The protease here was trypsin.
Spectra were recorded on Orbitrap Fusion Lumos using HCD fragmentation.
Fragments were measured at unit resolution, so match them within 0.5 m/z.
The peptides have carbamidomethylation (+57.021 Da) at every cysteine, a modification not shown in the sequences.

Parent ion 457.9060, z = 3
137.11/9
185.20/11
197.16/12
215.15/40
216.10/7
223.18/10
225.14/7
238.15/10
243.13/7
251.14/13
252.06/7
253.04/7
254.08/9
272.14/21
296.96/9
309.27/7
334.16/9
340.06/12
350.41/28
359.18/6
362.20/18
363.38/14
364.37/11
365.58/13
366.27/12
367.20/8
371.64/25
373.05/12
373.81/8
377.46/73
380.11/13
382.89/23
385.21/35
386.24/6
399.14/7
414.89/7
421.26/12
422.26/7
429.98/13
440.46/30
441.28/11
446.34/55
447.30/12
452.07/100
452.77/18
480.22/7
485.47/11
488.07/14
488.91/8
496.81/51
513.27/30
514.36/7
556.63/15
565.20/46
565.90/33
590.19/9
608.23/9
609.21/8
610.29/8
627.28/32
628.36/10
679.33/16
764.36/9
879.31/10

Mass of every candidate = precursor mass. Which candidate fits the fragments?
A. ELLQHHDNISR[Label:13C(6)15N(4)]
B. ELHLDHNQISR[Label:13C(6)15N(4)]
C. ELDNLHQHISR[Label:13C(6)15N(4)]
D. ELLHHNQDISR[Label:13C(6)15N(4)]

B - ELHLDHNQISR[Label:13C(6)15N(4)]. Matched b and y ions stand at 6 for A, 16 for B, 5 for C and 11 for D.

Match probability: 99%
Annotated peaks:
* 185.20 = y1+
* 215.15 = a2+
* 225.14 = b2-H2O+
* 243.13 = b2+
* 254.08 = y2-H2O+
* 272.14 = y2+
* 362.20 = b3-H2O+
* 377.46 = y9+++
* 380.11 = b3+
* 382.89 = y6++
* 385.21 = y3+
* 386.24 = y3+ isotope
* 414.89 = y10+++
* 421.26 = b7-H2O++
* 440.46 = y7++
* 452.07 = parent-H2O+++
* 496.81 = y8++
* 513.27 = y4+
* 514.36 = y4+ isotope
* 565.20 = y9++
* 608.23 = b5+
* 627.28 = y5+
* 628.36 = y5+ isotope
* 764.36 = y6+
* 879.31 = y7+